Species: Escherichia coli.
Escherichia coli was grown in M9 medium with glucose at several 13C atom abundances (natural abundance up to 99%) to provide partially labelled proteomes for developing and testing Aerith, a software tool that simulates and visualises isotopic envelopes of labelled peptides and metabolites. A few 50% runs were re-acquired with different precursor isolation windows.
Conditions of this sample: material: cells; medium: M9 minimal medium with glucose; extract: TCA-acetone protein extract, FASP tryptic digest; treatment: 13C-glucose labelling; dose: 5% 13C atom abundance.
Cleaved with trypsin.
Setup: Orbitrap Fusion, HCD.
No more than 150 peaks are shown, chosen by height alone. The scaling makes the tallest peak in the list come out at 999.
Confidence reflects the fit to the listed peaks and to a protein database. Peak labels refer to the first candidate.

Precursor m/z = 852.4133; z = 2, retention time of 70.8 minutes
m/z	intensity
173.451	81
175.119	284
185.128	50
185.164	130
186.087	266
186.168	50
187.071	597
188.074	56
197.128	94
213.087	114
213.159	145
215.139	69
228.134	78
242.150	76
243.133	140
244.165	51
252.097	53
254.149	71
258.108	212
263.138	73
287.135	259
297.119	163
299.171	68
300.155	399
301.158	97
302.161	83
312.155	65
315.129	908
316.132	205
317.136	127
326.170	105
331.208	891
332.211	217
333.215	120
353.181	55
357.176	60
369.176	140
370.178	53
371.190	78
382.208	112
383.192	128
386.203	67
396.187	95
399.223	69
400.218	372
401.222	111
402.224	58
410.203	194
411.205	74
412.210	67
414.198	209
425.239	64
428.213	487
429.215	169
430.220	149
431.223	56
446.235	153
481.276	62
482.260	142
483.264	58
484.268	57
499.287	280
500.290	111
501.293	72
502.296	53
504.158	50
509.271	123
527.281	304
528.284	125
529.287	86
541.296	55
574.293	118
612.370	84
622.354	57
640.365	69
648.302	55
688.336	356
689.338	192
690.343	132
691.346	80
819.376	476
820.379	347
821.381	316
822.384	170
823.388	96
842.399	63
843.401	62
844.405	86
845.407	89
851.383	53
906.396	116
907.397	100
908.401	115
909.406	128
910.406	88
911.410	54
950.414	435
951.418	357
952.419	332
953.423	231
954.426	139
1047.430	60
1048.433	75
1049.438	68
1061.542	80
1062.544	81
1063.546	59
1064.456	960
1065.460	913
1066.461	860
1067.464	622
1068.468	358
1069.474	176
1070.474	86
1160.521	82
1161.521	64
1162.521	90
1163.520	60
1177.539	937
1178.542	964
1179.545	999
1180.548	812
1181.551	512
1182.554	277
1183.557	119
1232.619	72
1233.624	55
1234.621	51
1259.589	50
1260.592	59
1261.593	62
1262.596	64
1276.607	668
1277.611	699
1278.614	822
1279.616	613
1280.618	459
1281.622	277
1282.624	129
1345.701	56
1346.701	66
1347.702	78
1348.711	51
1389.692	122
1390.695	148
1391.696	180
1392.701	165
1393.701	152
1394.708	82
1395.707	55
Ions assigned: 175.119: y1 +R, 331.208: y3 +GV, 446.235: y4 +D, 574.293: y5 +Q, 688.336: y6 +N, 819.376: y7 +M, 950.414: y8 +M, 1064.456: y9 +N, 1177.539: y10 +L, 1276.607: y11 +V, 1389.692: y12 +I, 186.087: b3 +GAG, 315.129: b4 +E, 428.213: b5 +I, 527.281: b6 +V, 640.365: b7 +L, 1047.430: y9-NH3, 1160.521: y10-NH3, 1259.589: y11-NH3, 297.119: b4-H2O, 410.203: b5-H2O, 509.271: b6-H2O, 622.354: b7-H2O, 287.135: a4, 400.218: a5, 499.287: a6, 612.370: a7, 185.164: int IV-CO, 187.071: int GE, 213.159: int IV, 215.139: int EI-CO, 228.134: int LN, 243.133: int EI, 258.108: int AGE, 300.155: int GEI, 371.190: int AGEI, 399.223: int GEIV, 188.074: int GE M+1, 301.158: int GEI M+1, 316.132: b4 M+1, 332.211: y3 M+1, 401.222: a5 M+1, 402.224: a5 M+2, 411.205: b5-H2O M+1, 429.215: b5 M+1, 500.290: a6 M+1, 501.293: a6 M+2, 528.284: b6 M+1, 529.287: b6 M+2, 689.338: y6 M+1, 690.343: y6 M+2, 691.346: y6 M+3, 820.379: y7 M+1, 821.381: y7 M+2, 822.384: y7 M+3, 951.418: y8 M+1, 952.419: y8 M+2, 953.423: y8 M+3, 1048.433: y9-NH3 M+1, 1049.438: y9-NH3 M+2, 1065.460: y9 M+1, 1066.461: y9 M+2, 1067.464: y9 M+3, 1161.521: y10-NH3 M+1, 1162.521: y10-NH3 M+2, 1163.520: y10-NH3 M+3, 1178.542: y10 M+1, 1179.545: y10 M+2, 1180.548: y10 M+3, 1260.592: y11-NH3 M+1, 1261.593: y11-NH3 M+2, 1262.596: y11-NH3 M+3, 1277.611: y11 M+1, 1278.614: y11 M+2, 1279.616: y11 M+3, 1390.695: y12 M+1, 1391.696: y12 M+2, 1392.701: y12 M+3
Shortlist:
1) GAGEIVLNMMNQDGVR (confident, 99%)
Molecular formula: C69H118N22O24S2
Calculated mass: 1702.8131 Da
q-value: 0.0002
Protein match: Imidazole glycerol phosphate synthase subunit HisF (hisF, P60665)
Measured neutral mass: 1702.812 Da